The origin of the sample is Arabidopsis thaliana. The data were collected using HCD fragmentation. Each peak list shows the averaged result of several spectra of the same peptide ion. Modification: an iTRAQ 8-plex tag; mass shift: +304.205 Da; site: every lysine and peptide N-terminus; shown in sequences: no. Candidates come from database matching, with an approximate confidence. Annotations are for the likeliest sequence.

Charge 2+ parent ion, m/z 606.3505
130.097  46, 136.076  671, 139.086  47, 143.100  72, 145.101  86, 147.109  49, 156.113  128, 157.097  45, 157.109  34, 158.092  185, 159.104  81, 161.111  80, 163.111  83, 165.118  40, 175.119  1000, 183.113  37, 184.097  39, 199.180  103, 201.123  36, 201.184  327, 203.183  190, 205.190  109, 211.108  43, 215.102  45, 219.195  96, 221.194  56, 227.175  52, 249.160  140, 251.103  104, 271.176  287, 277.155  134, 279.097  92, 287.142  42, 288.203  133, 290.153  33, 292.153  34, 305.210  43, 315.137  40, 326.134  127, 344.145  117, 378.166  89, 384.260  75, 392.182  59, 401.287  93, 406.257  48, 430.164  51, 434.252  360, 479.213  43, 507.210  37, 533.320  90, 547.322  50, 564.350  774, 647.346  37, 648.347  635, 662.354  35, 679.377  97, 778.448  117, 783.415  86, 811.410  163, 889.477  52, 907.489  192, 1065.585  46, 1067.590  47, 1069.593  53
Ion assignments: 175.119 y1 +R | 288.203 y2 +I | 401.287 y3 +L | 564.350 y4 +Y | 679.377 y5 +D | 778.448 y6 +V | 434.252 b1 +E | 533.320 b2 +V | 648.347 b3 +D | 811.410 b4 +Y | 157.109 y1-H2O | 158.092 y1-NH3 | 271.176 y2-NH3 | 384.260 y3-NH3 | 547.322 y4-NH3 | 662.354 y5-NH3 | 406.257 a1 | 783.415 a4 | 199.180 internal LI-CO | 215.102 internal VD | 227.175 internal LI | 249.160 internal YL-CO | 251.103 internal DY-CO | 277.155 internal YL | 279.097 internal DY | 378.166 internal VDY | 392.182 internal DYL | 136.076 immonium Y | 305.210 cleaved tag
Suggested sequence: EVDYLIR
Confidence in the match: low, 50%
Other possibilities: EVDYLLR - low, 50%
The sequence fits with Ile and with Leu.